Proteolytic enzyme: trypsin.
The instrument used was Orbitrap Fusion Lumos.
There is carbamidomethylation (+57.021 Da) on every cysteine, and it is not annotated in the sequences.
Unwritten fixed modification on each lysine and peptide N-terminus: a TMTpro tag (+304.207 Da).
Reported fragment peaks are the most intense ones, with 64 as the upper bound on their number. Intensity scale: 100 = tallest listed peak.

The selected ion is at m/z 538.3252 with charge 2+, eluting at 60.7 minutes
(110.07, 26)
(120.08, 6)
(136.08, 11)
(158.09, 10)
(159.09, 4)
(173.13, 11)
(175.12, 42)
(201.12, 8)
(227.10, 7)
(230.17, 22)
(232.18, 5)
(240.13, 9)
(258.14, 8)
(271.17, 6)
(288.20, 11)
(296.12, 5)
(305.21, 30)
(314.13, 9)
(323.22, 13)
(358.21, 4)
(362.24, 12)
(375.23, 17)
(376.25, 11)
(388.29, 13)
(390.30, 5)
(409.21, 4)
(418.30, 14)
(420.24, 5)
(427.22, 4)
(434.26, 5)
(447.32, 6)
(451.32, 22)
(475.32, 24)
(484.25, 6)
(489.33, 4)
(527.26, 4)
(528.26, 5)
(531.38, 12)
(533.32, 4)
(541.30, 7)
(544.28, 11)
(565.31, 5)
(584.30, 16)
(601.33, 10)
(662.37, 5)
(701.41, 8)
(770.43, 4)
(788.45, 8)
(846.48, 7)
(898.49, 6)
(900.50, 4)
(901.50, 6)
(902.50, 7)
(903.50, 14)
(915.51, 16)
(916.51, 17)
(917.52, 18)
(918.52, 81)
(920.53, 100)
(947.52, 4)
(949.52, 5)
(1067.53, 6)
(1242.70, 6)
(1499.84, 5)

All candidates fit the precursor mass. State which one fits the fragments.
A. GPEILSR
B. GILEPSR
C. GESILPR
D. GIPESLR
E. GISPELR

Option D.

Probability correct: 98%
Marked peaks: {"y1-NH3": 158.09, "y1": 175.12, "y2-NH3": 271.17, "y2": 288.20, "int. PES-H2O": 296.12, "intact tag": 305.21, "int. PES": 314.13, "y3-NH3": 358.21, "b1": 362.24, "y3": 375.23, "int. IPES": 427.22, "a2": 447.32, "b2": 475.32, "y5-NH3": 584.30, "y5": 601.33, "b4": 701.41, "b5-H2O": 770.43, "b5": 788.45}